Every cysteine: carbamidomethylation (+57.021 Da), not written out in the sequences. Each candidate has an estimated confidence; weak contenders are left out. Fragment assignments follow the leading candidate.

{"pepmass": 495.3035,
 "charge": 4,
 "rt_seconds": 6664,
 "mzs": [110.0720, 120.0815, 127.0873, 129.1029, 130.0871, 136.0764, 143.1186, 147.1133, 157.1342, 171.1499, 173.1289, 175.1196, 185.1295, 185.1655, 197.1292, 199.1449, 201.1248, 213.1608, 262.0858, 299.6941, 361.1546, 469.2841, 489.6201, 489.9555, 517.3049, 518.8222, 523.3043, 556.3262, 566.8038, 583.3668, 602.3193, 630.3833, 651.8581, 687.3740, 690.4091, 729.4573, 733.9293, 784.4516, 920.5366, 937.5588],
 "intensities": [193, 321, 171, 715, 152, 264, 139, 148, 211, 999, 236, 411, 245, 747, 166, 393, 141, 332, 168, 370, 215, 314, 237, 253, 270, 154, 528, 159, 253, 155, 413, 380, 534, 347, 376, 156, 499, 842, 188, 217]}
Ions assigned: y1 (175.1196); y5 2+ (299.6941); y8 (937.5588); y8 2+ (469.2841); y9 2+ (518.8222); y13 2+ (690.4091); y14 2+ (733.9293); y14 3+ (489.6201); y15 2+ (784.4516); y15 3+ (523.3043); y16 3+ (556.3262); b2 (199.1449); y8-NH3 (920.5366); a2 (171.1499); int(VT-CO) (173.1289); int(VL-CO) (185.1655); int(VP) (197.1292); int(VT) (201.1248); int(VL) (213.1608); y14 3+ 13C (489.9555)
First choice: VVLVTSGGTKVPLEARPVR
Confidence: secure, 99%
Mods: none
Chemical formula: C88H156N26O25
Calculated mass: 1977.1735 Da
Share of listed intensity explained: 58%
Protein's organism: Homo sapiens
Measured neutral mass: 1977.185 Da
Order not shown by the fragments: G7-K10, P12-E14, A15-V18

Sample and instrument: This sample is of Homo sapiens origin. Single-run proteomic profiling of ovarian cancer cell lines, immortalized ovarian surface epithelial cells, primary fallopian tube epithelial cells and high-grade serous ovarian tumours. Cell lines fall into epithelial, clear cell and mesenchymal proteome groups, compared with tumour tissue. Experimental condition: material: cell line; strain: IOSE397. The digesting enzyme was trypsin. Peptides were fragmented with HCD.